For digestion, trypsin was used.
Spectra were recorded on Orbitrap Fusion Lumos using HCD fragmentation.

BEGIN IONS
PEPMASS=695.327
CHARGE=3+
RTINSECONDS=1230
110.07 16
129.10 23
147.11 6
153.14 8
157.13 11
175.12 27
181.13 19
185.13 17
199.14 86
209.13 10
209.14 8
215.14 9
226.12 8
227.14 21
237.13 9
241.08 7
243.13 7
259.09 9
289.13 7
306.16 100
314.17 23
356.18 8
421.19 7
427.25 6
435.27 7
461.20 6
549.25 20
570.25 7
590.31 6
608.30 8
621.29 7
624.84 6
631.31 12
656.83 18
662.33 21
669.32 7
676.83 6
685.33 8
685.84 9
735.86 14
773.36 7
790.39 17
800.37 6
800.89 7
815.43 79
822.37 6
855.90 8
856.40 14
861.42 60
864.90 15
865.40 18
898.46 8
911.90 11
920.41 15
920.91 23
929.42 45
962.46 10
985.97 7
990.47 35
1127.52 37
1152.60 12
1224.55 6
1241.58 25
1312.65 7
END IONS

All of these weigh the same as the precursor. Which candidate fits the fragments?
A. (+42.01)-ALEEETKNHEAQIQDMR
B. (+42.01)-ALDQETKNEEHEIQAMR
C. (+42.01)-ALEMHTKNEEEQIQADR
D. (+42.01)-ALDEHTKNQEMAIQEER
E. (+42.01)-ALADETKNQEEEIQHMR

Select A ((+42.01)-ALEEETKNHEAQIQDMR).

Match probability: 85%
Peak assignments: 306.16 y2+, 199.14 a2+, 861.42 y7+, 929.42 y15++, 1127.52 y9+, 990.47 y8+, 175.12 y1+, 1241.58 y10+, 920.91 y15-NH3++, 227.14 b2+, 662.33 y5+, 549.25 y4+, 865.40 y14++ isotope, 790.39 y6+, 110.07 imm(H), 920.41 y15-H2O++, 864.90 y14++, 856.40 y14-H2O++ isotope, 735.86 y12++, 209.13 b2-H2O+, 685.84 y11++ isotope, 215.14 internal-LE-CO, 259.09 internal-EE, 685.33 y11++, 356.18 b3+, 855.90 y14-H2O++, 621.29 y10++, 421.19 y3+, 985.97 y16++, 243.13 internal-LE, 289.13 y2-NH3+, 241.08 internal-EE-H2O, 773.36 y6-NH3+, 800.37 y13++, 1224.55 y10-NH3+